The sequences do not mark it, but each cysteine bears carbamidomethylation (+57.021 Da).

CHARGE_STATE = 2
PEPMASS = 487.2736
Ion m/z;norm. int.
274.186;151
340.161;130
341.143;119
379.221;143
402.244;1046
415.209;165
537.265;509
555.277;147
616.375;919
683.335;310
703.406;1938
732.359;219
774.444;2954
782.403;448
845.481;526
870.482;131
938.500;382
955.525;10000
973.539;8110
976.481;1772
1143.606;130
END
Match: QAASK[+86.0368]QVR
Certainty: fairly high, 90%
Alternatives: -
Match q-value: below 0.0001
Source protein: Myosin-9 (Myh9, Q8VDD5)
Stretches of unproven order: V7-R8
Annotation: 274.186 [y2], 340.161 [b4-H2O], 341.143 [b4-NH3], 402.244 [y3], 555.277 [b5-NH3], 616.375 [y4], 683.335 [b6-NH3], 703.406 [y5], 774.444 [y6], 782.403 [b7-NH3], 845.481 [y7], 973.539 [p]

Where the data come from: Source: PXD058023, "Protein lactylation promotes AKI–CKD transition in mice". Taxon: Mus musculus. Experimental condition: material: kidney. Proteolytic enzyme: trypsin. MS instrument: timsTOF Pro. The software merged each recognised isotope cluster into one peak at charge 1.